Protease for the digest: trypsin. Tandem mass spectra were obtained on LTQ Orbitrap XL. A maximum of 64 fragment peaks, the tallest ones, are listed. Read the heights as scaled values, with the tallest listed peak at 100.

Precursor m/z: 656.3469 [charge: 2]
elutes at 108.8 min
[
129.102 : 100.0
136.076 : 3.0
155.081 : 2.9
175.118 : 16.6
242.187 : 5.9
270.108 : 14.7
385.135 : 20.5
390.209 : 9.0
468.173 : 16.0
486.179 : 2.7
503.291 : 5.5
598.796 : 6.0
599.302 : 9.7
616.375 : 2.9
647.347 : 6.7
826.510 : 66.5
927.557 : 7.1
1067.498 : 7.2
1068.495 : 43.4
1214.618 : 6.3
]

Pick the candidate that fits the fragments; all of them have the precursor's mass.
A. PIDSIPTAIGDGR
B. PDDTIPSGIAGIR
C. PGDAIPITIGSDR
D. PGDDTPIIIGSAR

Best fit: D

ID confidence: 99%
Ion assignments: {"155.081": "b2", "175.118": "y1", "270.108": "b3", "385.135": "b4", "390.209": "y4", "468.173": "b5-H2O", "486.179": "b5", "503.291": "y5", "599.302": "y12-NH3(2+)", "616.375": "y6", "647.347": "p-H2O(2+)", "826.510": "y8", "927.557": "y9", "1214.618": "y12"}